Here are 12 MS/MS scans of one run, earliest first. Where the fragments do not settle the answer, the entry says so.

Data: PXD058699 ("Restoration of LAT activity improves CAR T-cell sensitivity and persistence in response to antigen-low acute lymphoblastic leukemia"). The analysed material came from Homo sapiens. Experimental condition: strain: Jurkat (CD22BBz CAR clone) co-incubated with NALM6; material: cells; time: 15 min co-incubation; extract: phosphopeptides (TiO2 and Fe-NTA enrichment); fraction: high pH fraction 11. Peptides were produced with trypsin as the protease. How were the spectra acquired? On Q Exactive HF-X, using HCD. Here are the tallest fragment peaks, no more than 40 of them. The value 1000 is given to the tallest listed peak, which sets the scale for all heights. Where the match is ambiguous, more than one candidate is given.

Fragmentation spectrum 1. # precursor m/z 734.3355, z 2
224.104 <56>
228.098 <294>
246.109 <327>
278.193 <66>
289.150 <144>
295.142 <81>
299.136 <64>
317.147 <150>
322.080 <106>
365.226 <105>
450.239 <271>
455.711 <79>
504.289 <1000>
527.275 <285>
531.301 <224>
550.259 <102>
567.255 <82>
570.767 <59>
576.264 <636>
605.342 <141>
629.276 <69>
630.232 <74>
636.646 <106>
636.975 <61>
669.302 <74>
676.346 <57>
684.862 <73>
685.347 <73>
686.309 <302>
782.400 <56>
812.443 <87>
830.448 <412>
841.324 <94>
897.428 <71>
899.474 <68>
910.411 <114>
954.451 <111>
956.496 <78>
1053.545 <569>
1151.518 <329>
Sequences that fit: {"TSGAPGS(+79.97)PQTPPER(+6.02)": "secure"}
Chemical formula: C51[13C]6H93N18O25P | Order not shown by the fragments: T1-G3, P5-S7, P8-Q9, P11-R14
Labelled peaks:
224.104 <56> "?"
228.098 <294> "b3-H2O"
246.109 <327> "b3"
278.193 <66> "?"
289.150 <144> "a4"
295.142 <81> "?"
299.136 <64> "b4-H2O"
317.147 <150> "b4"
322.080 <106> "int PGS(+79.97)"
365.226 <105> "?"
450.239 <271> "y8-H3PO4^2"
455.711 <79> "?"
504.289 <1000> "y4"
527.275 <285> "y10-H3PO4^2"
531.301 <224> "?"
550.259 <102> "?"
567.255 <82> "y10-H2O^2"
570.767 <59> "?"
576.264 <636> "y10^2"
605.342 <141> "y5"
629.276 <69> "?"
630.232 <74> "?"
636.646 <106> "?"
636.975 <61> "?"
669.302 <74> "?"
676.346 <57> "?"
684.862 <73> "?"
685.347 <73> "parent-H3PO4^2"
686.309 <302> "?"
782.400 <56> "?"
812.443 <87> "y7-H2O"
830.448 <412> "y7"
841.324 <94> "?"
897.428 <71> "?"
899.474 <68> "y8-H3PO4"
910.411 <114> "?"
954.451 <111> "?"
956.496 <78> "y9-H3PO4"
1053.545 <569> "y10-H3PO4"
1151.518 <329> "y10"

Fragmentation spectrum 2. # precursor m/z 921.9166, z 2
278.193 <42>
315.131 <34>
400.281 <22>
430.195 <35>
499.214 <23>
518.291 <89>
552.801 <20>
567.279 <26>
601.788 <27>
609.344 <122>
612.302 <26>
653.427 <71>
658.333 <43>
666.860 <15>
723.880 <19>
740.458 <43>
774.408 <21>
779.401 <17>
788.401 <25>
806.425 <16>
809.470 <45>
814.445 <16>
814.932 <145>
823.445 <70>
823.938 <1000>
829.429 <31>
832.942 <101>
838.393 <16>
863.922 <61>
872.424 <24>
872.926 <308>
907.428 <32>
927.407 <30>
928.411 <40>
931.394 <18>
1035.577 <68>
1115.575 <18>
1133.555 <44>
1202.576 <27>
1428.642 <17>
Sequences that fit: {"VTNDIS(+79.97)PES(+79.97)SPGVGR(+6.02)R(+6.02)": "favoured", "VTNDIS(+79.97)PESS(+79.97)PGVGR(+6.02)R(+6.02)": "outside chance"}
The fragments leave the site open.
Labelled peaks for the leading candidate:
278.193 <42> "?"
315.131 <34> "?"
400.281 <22> "y3"
430.195 <35> "b4"
499.214 <23> "?"
518.291 <89> "y10-H3PO4^2"
552.801 <20> "?"
567.279 <26> "y10^2"
601.788 <27> "y11-H3PO4^2"
609.344 <122> "?"
612.302 <26> "b6-H3PO4"
653.427 <71> "y6"
658.333 <43> "y12-H3PO4^2"
666.860 <15> "?"
723.880 <19> "?"
740.458 <43> "y7"
774.408 <21> "?"
779.401 <17> "?"
788.401 <25> "?"
806.425 <16> "?"
809.470 <45> "?"
814.445 <16> "?"
814.932 <145> "?"
823.445 <70> "?"
823.938 <1000> "?"
829.429 <31> "?"
832.942 <101> "?"
838.393 <16> "b8-H3PO4"
863.922 <61> "?"
872.424 <24> "?"
872.926 <308> "parent-H3PO4^2"
907.428 <32> "?"
927.407 <30> "?"
928.411 <40> "?"
931.394 <18> "?"
1035.577 <68> "y10-H3PO4"
1115.575 <18> "?"
1133.555 <44> "y10"
1202.576 <27> "y11-H3PO4"
1428.642 <17> "?"

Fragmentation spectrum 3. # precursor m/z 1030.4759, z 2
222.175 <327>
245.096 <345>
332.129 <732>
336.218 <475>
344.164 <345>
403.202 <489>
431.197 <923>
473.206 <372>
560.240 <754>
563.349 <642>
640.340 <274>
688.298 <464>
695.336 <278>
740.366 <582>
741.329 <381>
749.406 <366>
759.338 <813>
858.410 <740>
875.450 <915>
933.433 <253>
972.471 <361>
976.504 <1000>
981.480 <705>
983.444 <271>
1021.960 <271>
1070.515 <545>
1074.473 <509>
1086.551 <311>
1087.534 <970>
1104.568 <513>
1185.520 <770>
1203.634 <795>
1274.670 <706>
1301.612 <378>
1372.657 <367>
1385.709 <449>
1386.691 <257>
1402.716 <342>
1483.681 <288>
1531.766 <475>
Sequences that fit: {"SPM(+15.99)VEQAVQTGS(+79.97)ADNLNAK(+4.03)": "secure"}
Chemical formula: C80H131[2H]4N24O35PS | Order not shown by the fragments: S1-M3, T10-S12, A13-D14, N15-L16, A18-K19
Labelled peaks:
222.175 <327> "y2"
245.096 <345> "int PM(+15.99)"
332.129 <732> "b3"
336.218 <475> "y3"
344.164 <345> "int PM(+15.99)V"
403.202 <489> "a4"
431.197 <923> "b4"
473.206 <372> "int PM(+15.99)VE"
560.240 <754> "b5"
563.349 <642> "y5"
640.340 <274> "?"
688.298 <464> "b6"
695.336 <278> "b7-CH4SO"
740.366 <582> "?"
741.329 <381> "b7-H2O"
749.406 <366> "y7"
759.338 <813> "b7"
858.410 <740> "b8"
875.450 <915> "y9-H3PO4"
933.433 <253> "?"
972.471 <361> "?"
976.504 <1000> "y10-H3PO4"
981.480 <705> "parent-H3PO4^2"
983.444 <271> "?"
1021.960 <271> "parent-NH3^2"
1070.515 <545> "?"
1074.473 <509> "y10"
1086.551 <311> "?"
1087.534 <970> "?"
1104.568 <513> "y11-H3PO4"
1185.520 <770> "y11-NH3"
1203.634 <795> "y12-H3PO4"
1274.670 <706> "y13-H3PO4"
1301.612 <378> "y12"
1372.657 <367> "y13"
1385.709 <449> "?"
1386.691 <257> "?"
1402.716 <342> "y14-H3PO4"
1483.681 <288> "y14-NH3"
1531.766 <475> "y15-H3PO4"

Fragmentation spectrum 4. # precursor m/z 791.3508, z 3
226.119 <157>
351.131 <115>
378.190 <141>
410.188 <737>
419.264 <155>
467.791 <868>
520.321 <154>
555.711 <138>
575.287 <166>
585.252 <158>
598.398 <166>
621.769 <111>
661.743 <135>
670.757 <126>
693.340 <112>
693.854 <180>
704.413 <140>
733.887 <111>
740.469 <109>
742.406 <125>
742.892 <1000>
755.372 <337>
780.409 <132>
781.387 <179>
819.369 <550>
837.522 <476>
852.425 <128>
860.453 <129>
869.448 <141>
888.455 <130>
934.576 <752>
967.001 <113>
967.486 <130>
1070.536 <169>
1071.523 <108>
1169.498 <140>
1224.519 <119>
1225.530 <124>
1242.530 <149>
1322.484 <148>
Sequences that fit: {"QAPPHIELSNSS(+79.97)PDPM(+15.99)AEAER": "outside chance", "QAPPHIELSNS(+79.97)SPDPM(+15.99)AEAER": "outside chance"}
The fragments leave the site open.
Labelled peaks for the leading candidate:
226.119 <157> "?"
351.131 <115> "?"
378.190 <141> "b7-H2O^2"
410.188 <737> "y7^2"
419.264 <155> "?"
467.791 <868> "?"
520.321 <154> "?"
555.711 <138> "?"
575.287 <166> "y5"
585.252 <158> "?"
598.398 <166> "?"
621.769 <111> "?"
661.743 <135> "?"
670.757 <126> "?"
693.340 <112> "?"
693.854 <180> "?"
704.413 <140> "?"
733.887 <111> "?"
740.469 <109> "?"
742.406 <125> "?"
742.892 <1000> "?"
755.372 <337> "b7-H2O"
780.409 <132> "?"
781.387 <179> "?"
819.369 <550> "y7"
837.522 <476> "?"
852.425 <128> "?"
860.453 <129> "?"
869.448 <141> "b8-NH3"
888.455 <130> "?"
934.576 <752> "?"
967.001 <113> "?"
967.486 <130> "?"
1070.536 <169> "b10-NH3"
1071.523 <108> "?"
1169.498 <140> "?"
1224.519 <119> "?"
1225.530 <124> "?"
1242.530 <149> "?"
1322.484 <148> "?"

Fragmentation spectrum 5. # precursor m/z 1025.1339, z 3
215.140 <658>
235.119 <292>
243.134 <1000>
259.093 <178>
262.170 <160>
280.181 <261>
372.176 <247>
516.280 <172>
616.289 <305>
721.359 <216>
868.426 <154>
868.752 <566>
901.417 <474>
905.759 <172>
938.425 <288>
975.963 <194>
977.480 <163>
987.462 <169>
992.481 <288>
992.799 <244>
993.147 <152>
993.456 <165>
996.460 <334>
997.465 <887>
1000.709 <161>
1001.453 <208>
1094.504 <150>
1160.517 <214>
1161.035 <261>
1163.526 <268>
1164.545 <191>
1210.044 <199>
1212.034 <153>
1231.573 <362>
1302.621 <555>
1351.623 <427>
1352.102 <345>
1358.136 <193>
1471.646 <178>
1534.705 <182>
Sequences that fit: {"IEEPSVVETTHQDS(+79.97)PLPHPESTTSDEK(+4.03)": "favoured", "IEEPSVVETT(+79.97)HQDSPLPHPESTTSDEK(+4.03)": "outside chance"}
The fragments leave the site open.
Labelled peaks for the leading candidate:
215.140 <658> "a2"
235.119 <292> "int PH"
243.134 <1000> "b2"
259.093 <178> "int EE"
262.170 <160> "y2-H2O"
280.181 <261> "y2"
372.176 <247> "b3"
516.280 <172> "?"
616.289 <305> "y11^2"
721.359 <216> "y13^2"
868.426 <154> "?"
868.752 <566> "?"
901.417 <474> "?"
905.759 <172> "?"
938.425 <288> "?"
975.963 <194> "?"
977.480 <163> "?"
987.462 <169> "?"
992.481 <288> "parent-H3PO4^3"
992.799 <244> "?"
993.147 <152> "?"
993.456 <165> "?"
996.460 <334> "y18-H3PO4^2"
997.465 <887> "y9"
1000.709 <161> "?"
1001.453 <208> "?"
1094.504 <150> "?"
1160.517 <214> "y20^2"
1161.035 <261> "y21-H3PO4^2"
1163.526 <268> "?"
1164.545 <191> "?"
1210.044 <199> "y21^2"
1212.034 <153> "?"
1231.573 <362> "y11"
1302.621 <555> "y24-H3PO4^2"
1351.623 <427> "y24^2"
1352.102 <345> "?"
1358.136 <193> "?"
1471.646 <178> "y26-H2O^2"
1534.705 <182> "b14-H3PO4"

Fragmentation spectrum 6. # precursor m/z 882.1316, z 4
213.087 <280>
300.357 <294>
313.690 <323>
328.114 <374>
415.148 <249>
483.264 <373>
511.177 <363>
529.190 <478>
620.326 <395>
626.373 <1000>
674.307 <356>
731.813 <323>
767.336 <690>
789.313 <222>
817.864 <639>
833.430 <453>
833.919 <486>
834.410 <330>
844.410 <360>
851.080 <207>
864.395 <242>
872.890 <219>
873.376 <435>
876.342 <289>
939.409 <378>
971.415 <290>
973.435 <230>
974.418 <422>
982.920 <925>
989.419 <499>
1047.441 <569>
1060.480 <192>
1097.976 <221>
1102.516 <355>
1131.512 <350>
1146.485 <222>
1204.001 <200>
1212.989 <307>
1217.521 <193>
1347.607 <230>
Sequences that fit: {"DPDSNPYSLLDNTESDQTADTDASESHHSTNR(+6.02)": "probable"}
Chemical formula: C134[13C]6H211N43O64 | Order not shown by the fragments: D1-P2, P6-Y7, D16-Q17, T21-D22, S26-H27, S29-R32
Labelled peaks:
213.087 <280> "b2"
300.357 <294> "?"
313.690 <323> "?"
328.114 <374> "b3"
415.148 <249> "b4"
483.264 <373> "y4"
511.177 <363> "b5-H2O"
529.190 <478> "b5"
620.326 <395> "y5"
626.373 <1000> "?"
674.307 <356> "y12^2"
731.813 <323> "y13^2"
767.336 <690> "y14^2"
789.313 <222> "b7"
817.864 <639> "y15^2"
833.430 <453> "?"
833.919 <486> "?"
834.410 <330> "?"
844.410 <360> "y7"
851.080 <207> "?"
864.395 <242> "?"
872.890 <219> "y16-H2O^2"
873.376 <435> "y16-NH3^2"
876.342 <289> "b8"
939.409 <378> "y17^2"
971.415 <290> "b9-H2O"
973.435 <230> "y8"
974.418 <422> "y18-NH3^2"
982.920 <925> "y18^2"
989.419 <499> "b9"
1047.441 <569> "y19^2"
1060.480 <192> "y9"
1097.976 <221> "y20^2"
1102.516 <355> "b10"
1131.512 <350> "y10"
1146.485 <222> "y21-NH3^2"
1204.001 <200> "y22-NH3^2"
1212.989 <307> "?"
1217.521 <193> "b11"
1347.607 <230> "y12"

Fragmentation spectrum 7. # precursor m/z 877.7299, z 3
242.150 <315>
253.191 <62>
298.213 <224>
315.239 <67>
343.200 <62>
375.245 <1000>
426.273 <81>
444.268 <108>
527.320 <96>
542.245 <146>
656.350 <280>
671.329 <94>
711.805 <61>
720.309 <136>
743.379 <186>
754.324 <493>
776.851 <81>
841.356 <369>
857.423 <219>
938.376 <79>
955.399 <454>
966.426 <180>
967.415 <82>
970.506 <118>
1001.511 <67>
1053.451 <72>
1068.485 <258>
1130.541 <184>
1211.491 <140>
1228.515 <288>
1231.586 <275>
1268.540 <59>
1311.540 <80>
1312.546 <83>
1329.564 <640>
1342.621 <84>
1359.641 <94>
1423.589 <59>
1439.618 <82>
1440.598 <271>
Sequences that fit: {"S(+79.97)DTPEVHPPLPISQSPENESNDR(+6.02)": "outside chance", "SDT(+79.97)PEVHPPLPISQSPENESNDR(+6.02)": "outside chance"}
The fragments leave the site open.
Labelled peaks for the leading candidate:
242.150 <315> "?"
253.191 <62> "?"
298.213 <224> "?"
315.239 <67> "?"
343.200 <62> "?"
375.245 <1000> "?"
426.273 <81> "?"
444.268 <108> "?"
527.320 <96> "?"
542.245 <146> "?"
656.350 <280> "?"
671.329 <94> "?"
711.805 <61> "?"
720.309 <136> "?"
743.379 <186> "?"
754.324 <493> "?"
776.851 <81> "?"
841.356 <369> "?"
857.423 <219> "?"
938.376 <79> "?"
955.399 <454> "?"
966.426 <180> "y8"
967.415 <82> "?"
970.506 <118> "?"
1001.511 <67> "?"
1053.451 <72> "y9"
1068.485 <258> "?"
1130.541 <184> "?"
1211.491 <140> "?"
1228.515 <288> "?"
1231.586 <275> "?"
1268.540 <59> "y11"
1311.540 <80> "?"
1312.546 <83> "?"
1329.564 <640> "?"
1342.621 <84> "?"
1359.641 <94> "?"
1423.589 <59> "?"
1439.618 <82> "?"
1440.598 <271> "?"

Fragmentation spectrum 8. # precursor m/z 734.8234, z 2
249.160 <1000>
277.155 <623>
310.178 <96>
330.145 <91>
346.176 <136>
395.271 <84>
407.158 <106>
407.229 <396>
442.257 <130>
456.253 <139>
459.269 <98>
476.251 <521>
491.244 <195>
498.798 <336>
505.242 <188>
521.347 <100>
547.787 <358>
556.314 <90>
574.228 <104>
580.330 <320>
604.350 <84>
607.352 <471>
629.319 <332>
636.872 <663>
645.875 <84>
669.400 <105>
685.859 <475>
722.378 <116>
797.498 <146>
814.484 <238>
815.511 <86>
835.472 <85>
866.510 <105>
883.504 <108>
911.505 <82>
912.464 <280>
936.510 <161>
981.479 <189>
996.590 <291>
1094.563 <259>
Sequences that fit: {"S(+79.97)DSYTLDPDTLR(+6.02)": "uncertain", "SDS(+79.97)YTLDPDTLR(+6.02)": "uncertain"}
The fragments leave the site open.
Labelled peaks for the leading candidate:
249.160 <1000> "?"
277.155 <623> "?"
310.178 <96> "?"
330.145 <91> "?"
346.176 <136> "?"
395.271 <84> "y3"
407.158 <106> "?"
407.229 <396> "?"
442.257 <130> "?"
456.253 <139> "?"
459.269 <98> "?"
476.251 <521> "?"
491.244 <195> "?"
498.798 <336> "?"
505.242 <188> "?"
521.347 <100> "?"
547.787 <358> "?"
556.314 <90> "?"
574.228 <104> "?"
580.330 <320> "?"
604.350 <84> "?"
607.352 <471> "y5"
629.319 <332> "?"
636.872 <663> "?"
645.875 <84> "?"
669.400 <105> "?"
685.859 <475> "?"
722.378 <116> "y6"
797.498 <146> "?"
814.484 <238> "?"
815.511 <86> "?"
835.472 <85> "y7"
866.510 <105> "?"
883.504 <108> "?"
911.505 <82> "?"
912.464 <280> "?"
936.510 <161> "y8"
981.479 <189> "?"
996.590 <291> "?"
1094.563 <259> "?"

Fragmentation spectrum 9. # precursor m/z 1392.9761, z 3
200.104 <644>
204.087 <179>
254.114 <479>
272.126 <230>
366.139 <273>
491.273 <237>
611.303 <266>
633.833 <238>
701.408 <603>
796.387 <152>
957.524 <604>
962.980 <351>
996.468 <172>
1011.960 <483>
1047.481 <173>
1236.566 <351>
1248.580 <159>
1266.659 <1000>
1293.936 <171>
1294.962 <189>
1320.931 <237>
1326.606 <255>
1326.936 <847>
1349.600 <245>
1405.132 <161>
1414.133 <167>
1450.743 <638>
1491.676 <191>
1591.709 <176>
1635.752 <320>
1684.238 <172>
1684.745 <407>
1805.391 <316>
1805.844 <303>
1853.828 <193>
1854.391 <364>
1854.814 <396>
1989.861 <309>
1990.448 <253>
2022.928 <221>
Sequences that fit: {"AQPSSPLEGQAEGVETTGSQEAPGGGHS(+79.97)PSPPDQQPIYFR(+6.02)": "probable"}
Chemical formula: C169[13C]6H265N50O67P | Order not shown by the fragments: A1-Q2, P3-S5, P6-E8, G9-Q10, A11-E12, G13-E21, P23-S28, P29-S30, P31-D33, P36-I37, Y38-R40
Labelled peaks:
200.104 <644> "b2"
204.087 <179> "?"
254.114 <479> "int PSS-H2O"
272.126 <230> "int PSS"
366.139 <273> "?"
491.273 <237> "y3"
611.303 <266> "int PSSPLE"
633.833 <238> "y10^2"
701.408 <603> "y5"
796.387 <152> "?"
957.524 <604> "y7"
962.980 <351> "y18-H3PO4^2"
996.468 <172> "?"
1011.960 <483> "y18^2"
1047.481 <173> "y19^2"
1236.566 <351> "?"
1248.580 <159> "?"
1266.659 <1000> "y10"
1293.936 <171> "?"
1294.962 <189> "?"
1320.931 <237> "?"
1326.606 <255> "y38^3"
1326.936 <847> "y38^3 isotope"
1349.600 <245> "?"
1405.132 <161> "y26-NH3^2"
1414.133 <167> "?"
1450.743 <638> "y12"
1491.676 <191> "y28^2"
1591.709 <176> "y30^2"
1635.752 <320> "?"
1684.238 <172> "y32^2"
1684.745 <407> "y32^2 isotope"
1805.391 <316> "?"
1805.844 <303> "?"
1853.828 <193> "y35^2"
1854.391 <364> "?"
1854.814 <396> "?"
1989.861 <309> "b39-H2O^2"
1990.448 <253> "?"
2022.928 <221> "y18"

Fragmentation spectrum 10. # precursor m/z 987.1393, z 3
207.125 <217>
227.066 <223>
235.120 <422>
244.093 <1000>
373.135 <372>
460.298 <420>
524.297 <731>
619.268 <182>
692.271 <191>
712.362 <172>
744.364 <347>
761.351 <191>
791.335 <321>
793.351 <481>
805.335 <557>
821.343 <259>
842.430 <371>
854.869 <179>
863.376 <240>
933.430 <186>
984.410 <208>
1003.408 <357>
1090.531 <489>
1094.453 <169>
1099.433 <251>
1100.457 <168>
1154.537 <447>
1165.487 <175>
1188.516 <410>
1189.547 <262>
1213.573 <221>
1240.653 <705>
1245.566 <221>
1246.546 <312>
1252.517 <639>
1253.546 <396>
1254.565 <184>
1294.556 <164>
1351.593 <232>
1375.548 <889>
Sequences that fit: {"S(+79.97)QSLPHSATVTLGGTSDPSTLSSSALSER(+6.02)": "outside chance"}
Labelled peaks:
207.125 <217> "?"
227.066 <223> "?"
235.120 <422> "?"
244.093 <1000> "?"
373.135 <372> "?"
460.298 <420> "?"
524.297 <731> "?"
619.268 <182> "?"
692.271 <191> "?"
712.362 <172> "?"
744.364 <347> "?"
761.351 <191> "?"
791.335 <321> "?"
793.351 <481> "?"
805.335 <557> "?"
821.343 <259> "?"
842.430 <371> "y8"
854.869 <179> "?"
863.376 <240> "?"
933.430 <186> "?"
984.410 <208> "?"
1003.408 <357> "?"
1090.531 <489> "?"
1094.453 <169> "?"
1099.433 <251> "?"
1100.457 <168> "?"
1154.537 <447> "?"
1165.487 <175> "?"
1188.516 <410> "?"
1189.547 <262> "b11"
1213.573 <221> "?"
1240.653 <705> "y12"
1245.566 <221> "?"
1246.546 <312> "?"
1252.517 <639> "?"
1253.546 <396> "?"
1254.565 <184> "?"
1294.556 <164> "?"
1351.593 <232> "?"
1375.548 <889> "?"

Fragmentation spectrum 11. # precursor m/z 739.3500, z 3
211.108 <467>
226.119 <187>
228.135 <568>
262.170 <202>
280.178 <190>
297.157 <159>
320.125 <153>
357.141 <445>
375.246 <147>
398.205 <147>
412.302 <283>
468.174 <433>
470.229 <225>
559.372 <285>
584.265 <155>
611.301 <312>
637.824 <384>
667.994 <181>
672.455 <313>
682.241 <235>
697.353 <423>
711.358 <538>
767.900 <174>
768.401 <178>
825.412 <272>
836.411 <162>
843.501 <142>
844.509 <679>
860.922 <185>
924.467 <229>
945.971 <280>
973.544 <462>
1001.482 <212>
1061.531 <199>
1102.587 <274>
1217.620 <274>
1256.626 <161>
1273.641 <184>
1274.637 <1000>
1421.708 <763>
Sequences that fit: {"VQS(+79.97)TADIFGDEEGDLFK(+4.03)EK(+4.03)": "probable", "VQST(+79.97)ADIFGDEEGDLFK(+4.03)EK(+4.03)": "outside chance"}
The fragments leave the site open.
Chemical formula: C93H135[2H]8N22O38P | Order not shown by the fragments: V1-Q2, S3-A5, G13-D14, E18-K19
Labelled peaks for the leading candidate:
211.108 <467> "b2-NH3"
226.119 <187> "?"
228.135 <568> "b2"
262.170 <202> "y2-H2O"
280.178 <190> "y2"
297.157 <159> "b3-H3PO4"
320.125 <153> "int FGD"
357.141 <445> "?"
375.246 <147> "?"
398.205 <147> "b4-H3PO4"
412.302 <283> "y3"
468.174 <433> "?"
470.229 <225> "?"
559.372 <285> "y4"
584.265 <155> "b6-H3PO4"
611.301 <312> "?"
637.824 <384> "y11^2"
667.994 <181> "?"
672.455 <313> "y5"
682.241 <235> "b6"
697.353 <423> "b7-H3PO4"
711.358 <538> "y12^2"
767.900 <174> "y13^2"
768.401 <178> "y13^2 isotope"
825.412 <272> "y14^2"
836.411 <162> "?"
843.501 <142> "?"
844.509 <679> "y7"
860.922 <185> "?"
924.467 <229> "?"
945.971 <280> "y17-H3PO4^2"
973.544 <462> "y8"
1001.482 <212> "?"
1061.531 <199> "?"
1102.587 <274> "y9"
1217.620 <274> "y10"
1256.626 <161> "y11-H2O"
1273.641 <184> "?"
1274.637 <1000> "y11"
1421.708 <763> "y12"

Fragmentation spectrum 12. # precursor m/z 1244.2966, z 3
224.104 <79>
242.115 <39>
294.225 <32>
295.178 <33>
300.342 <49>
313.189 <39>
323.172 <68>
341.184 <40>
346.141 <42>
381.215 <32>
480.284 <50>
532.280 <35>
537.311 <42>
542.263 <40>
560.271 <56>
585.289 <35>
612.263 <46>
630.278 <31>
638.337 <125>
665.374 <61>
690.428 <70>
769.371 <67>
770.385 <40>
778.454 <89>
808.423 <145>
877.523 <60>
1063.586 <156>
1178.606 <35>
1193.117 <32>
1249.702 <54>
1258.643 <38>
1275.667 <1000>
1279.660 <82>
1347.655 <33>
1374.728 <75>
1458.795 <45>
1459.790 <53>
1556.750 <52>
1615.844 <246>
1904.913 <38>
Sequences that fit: {"ESFPVPTVLS(+79.97)PLPSPVVSSDPGSVPDGEVLQNELR(+6.02)": "favoured", "ESFPVPT(+79.97)VLSPLPSPVVSSDPGSVPDGEVLQNELR(+6.02)": "outside chance"}
The fragments leave the site open.
Labelled peaks for the leading candidate:
224.104 <79> "int PGS-H2O"
242.115 <39> "int PGS"
294.225 <32> "y2"
295.178 <33> "?"
300.342 <49> "?"
313.189 <39> "?"
323.172 <68> "?"
341.184 <40> "int PGSV"
346.141 <42> "b3-H2O"
381.215 <32> "y6-NH3^2"
480.284 <50> "int PSPVV"
532.280 <35> "a5"
537.311 <42> "y4"
542.263 <40> "b5-H2O"
560.271 <56> "b5"
585.289 <35> "int PVVSSD"
612.263 <46> "?"
630.278 <31> "?"
638.337 <125> "y11^2"
665.374 <61> "y5"
690.428 <70> "?"
769.371 <67> "?"
770.385 <40> "?"
778.454 <89> "y6"
808.423 <145> "y15^2"
877.523 <60> "y7"
1063.586 <156> "y9"
1178.606 <35> "y10"
1193.117 <32> "?"
1249.702 <54> "b12-H3PO4"
1258.643 <38> "y11-NH3"
1275.667 <1000> "y11"
1279.660 <82> "?"
1347.655 <33> "b12"
1374.728 <75> "y12"
1458.795 <45> "?"
1459.790 <53> "?"
1556.750 <52> "?"
1615.844 <246> "y15"
1904.913 <38> "y18"